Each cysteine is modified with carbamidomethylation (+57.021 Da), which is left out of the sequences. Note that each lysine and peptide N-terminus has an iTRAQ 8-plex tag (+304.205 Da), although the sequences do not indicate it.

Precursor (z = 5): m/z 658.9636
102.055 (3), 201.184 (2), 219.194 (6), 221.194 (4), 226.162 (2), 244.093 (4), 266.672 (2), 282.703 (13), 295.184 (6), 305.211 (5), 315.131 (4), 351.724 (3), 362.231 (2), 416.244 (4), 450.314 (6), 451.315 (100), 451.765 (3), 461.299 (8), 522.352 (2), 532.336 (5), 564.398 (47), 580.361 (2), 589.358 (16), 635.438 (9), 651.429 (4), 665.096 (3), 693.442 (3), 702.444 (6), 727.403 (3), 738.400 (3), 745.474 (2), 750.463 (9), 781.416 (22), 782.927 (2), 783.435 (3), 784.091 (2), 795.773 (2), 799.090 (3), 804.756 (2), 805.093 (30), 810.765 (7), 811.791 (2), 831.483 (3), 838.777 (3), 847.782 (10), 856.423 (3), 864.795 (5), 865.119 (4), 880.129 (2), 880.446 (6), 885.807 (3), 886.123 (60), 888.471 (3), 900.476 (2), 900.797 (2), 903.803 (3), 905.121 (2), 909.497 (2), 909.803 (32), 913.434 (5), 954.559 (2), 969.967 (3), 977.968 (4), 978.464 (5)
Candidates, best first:
1. GVAGLEAITEHAM(ox)LRLETEAQDALK | 99%
Chemical formula: C128[13C]14H240N38[15N]2O46S; Calculated monoisotopic mass: 3289.7802 Da; Error: +0.4 ppm; Share of listed intensity explained: 74%; Cleavages seen: 14 of 24; From protein: Acyl-coenzyme A dehydrogenase (PHATRDRAFT_11014, B7FTR6); Position in protein: 588-612
Fragment ions:
mz,ion
451.32,y_1
226.16,y_1^2
564.40,y_2
282.70,y_2^2
635.44,y_3
750.46,y_4
362.23,b_1
461.30,b_2
532.34,b_3
589.36,b_4
702.44,b_5
831.48,b_6
727.40,b_12^2
738.40,b_18^3
781.42,b_19^3
805.09,b_20^3
847.78,b_21^3
886.12,b_22^3
909.80,b_23^3
244.09,QD internal
315.13,AQD internal
102.06,imm. E
305.21,intact tag

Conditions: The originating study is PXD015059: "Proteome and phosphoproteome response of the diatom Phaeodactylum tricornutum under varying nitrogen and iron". Origin (species): Phaeodactylum tricornutum. Sample details: material: cells. Proteins were proteolysed with trypsin. MS/MS acquired on LTQ Orbitrap Velos.